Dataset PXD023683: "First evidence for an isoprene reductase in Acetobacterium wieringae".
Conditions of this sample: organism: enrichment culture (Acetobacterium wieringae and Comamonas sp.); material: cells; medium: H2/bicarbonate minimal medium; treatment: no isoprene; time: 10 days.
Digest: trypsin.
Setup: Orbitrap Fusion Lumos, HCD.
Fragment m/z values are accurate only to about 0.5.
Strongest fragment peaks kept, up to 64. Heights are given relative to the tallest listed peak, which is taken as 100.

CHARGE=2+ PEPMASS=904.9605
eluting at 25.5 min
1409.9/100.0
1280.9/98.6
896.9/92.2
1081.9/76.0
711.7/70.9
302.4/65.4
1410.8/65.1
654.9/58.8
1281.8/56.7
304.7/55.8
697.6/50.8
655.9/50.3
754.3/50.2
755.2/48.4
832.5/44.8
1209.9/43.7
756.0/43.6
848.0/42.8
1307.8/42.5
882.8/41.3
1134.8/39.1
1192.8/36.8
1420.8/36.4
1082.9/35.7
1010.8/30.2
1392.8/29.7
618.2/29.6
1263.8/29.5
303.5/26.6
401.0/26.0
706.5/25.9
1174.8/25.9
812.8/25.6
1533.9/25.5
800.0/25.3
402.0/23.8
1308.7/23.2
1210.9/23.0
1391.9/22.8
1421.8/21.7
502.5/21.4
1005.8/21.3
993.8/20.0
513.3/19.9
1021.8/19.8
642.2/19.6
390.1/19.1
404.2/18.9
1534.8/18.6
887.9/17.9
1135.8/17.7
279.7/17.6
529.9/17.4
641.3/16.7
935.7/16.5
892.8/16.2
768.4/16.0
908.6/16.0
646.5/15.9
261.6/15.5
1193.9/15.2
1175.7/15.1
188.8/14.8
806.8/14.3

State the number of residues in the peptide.
16 residues in total.

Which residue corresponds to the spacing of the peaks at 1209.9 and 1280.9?
A gap of 71.0 fits alanine (A), residue mass 71.0.

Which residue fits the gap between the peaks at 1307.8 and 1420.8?
They sit 113.0 apart, and that matches leucine or isoleucine (L/I) (residue mass 113.1).

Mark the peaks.
y4 502.5; y11++ 641.3; y7 882.8; y8-NH3 993.8; y8 1010.8; y9 1081.9; y9 isotope 1082.9; b11-H2O 1174.8; b11 1192.8; b11 isotope 1193.9; y10 1209.9; y10 isotope 1210.9; y11-NH3 1263.8; y11 1280.9; y11 isotope 1281.8; b12 1307.8; b12 isotope 1308.7; y12-H2O 1391.9; a13 or y12-NH3 1392.8; y12 1409.9; y12 isotope 1410.8; b13 1420.8; b13 isotope 1421.8; b14 1533.9; b14 isotope 1534.8

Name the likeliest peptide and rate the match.
1. DANVEAQAQKHDIIEK 0.99